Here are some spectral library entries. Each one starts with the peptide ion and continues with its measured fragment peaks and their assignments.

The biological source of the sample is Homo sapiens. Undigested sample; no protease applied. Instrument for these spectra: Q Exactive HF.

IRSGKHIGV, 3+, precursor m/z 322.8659
69.070; 3
72.082; 68 <imm V>
83.703; 4
84.045; 7
84.081; 17 <imm K-NH3>
86.097; 69 <imm L/I>
102.055; 3
104.053; 4
110.072; 37 <imm H>
115.087; 4
118.087; 19 <y1>
119.660; 2
129.103; 47
130.086; 5
130.765; 5
130.776; 7
130.790; 5
136.076; 7
139.124; 14
147.113; 8
157.097; 2 <y2-H2O>
175.108; 10 <y2>
197.103; 5
197.128; 4
214.129; 5
223.155; 4 <int(HI-CO)>
230.150; 2
231.124; 21
245.081; 11
251.150; 2 <int(HI)>
253.166; 8 <b2-NH3>
263.090; 4
266.160; 5 <int(KH)>
275.125; 4
284.171; 5
285.168; 3
301.088; 5
305.097; 2
314.171; 2
353.229; 2
359.192; 4
362.181; 4
367.225; 2
416.252; 2 <b8-H2O++>
425.253; 5 <y4>
431.273; 21
471.245; 2
491.234; 3
517.250; 5
542.340; 18 <b5>
559.366; 2
581.143; 10
599.157; 47
645.341; 9
651.402; 25 <a6>
661.389; 100 <b6-H2O>
679.398; 31 <b6>
708.425; 28
736.419; 19
764.489; 21
821.509; 22
852.485; 11
867.510; 10
966.580; 20 <p>
Certainty: secure

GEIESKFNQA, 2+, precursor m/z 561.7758
84.045; 7 <imm E-H2O>
84.082; 3 <imm K-NH3>
86.097; 100 <imm L/I>
90.056; 3 <y1>
101.072; 6 <imm Q>
102.055; 5 <imm E>
120.081; 4 <imm F>
124.040; 4
129.103; 14
141.066; 16
159.077; 32 <a2>
170.045; 3
187.072; 52 <b2>
197.128; 5
200.103; 7 <y2-H2O>
201.087; 8 <y2-NH3>
201.124; 5
215.139; 17 <int(EI-CO)>
216.134; 5 <int(SK)>
218.114; 5 <y2>
229.119; 3
243.110; 3 <int(NQ)>
243.134; 19 <int(EI)>
254.151; 3
272.161; 4 <a3>
297.120; 2
300.156; 12 <b3>
316.114; 1
327.167; 3
330.166; 1 <int(IES)>
332.158; 3 <y3>
424.222; 1
429.201; 3 <b4>
445.172; 1
462.200; 3 <y4-NH3>
474.236; 4
477.247; 2 <int(SKFN)>
479.227; 4 <y4>
492.247; 5 <int(ESKF)>
494.274; 4
571.254; 1
588.278; 6
590.296; 4 <y5-NH3>
605.298; 7
607.326; 7 <y5>
623.319; 4
677.326; 23 <y6-NH3>
694.353; 41 <y6>
699.312; 1
716.337; 1
717.325; 3
719.376; 3
734.347; 8
736.401; 7
788.359; 9
791.395; 4 <b7>
805.381; 7 <y7-H2O>
806.374; 25 <y7-NH3>
823.397; 39 <y7>
847.432; 3
902.430; 1
905.443; 3 <b8>
919.456; 9 <y8-NH3>
936.483; 13 <y8>
Certainty: secure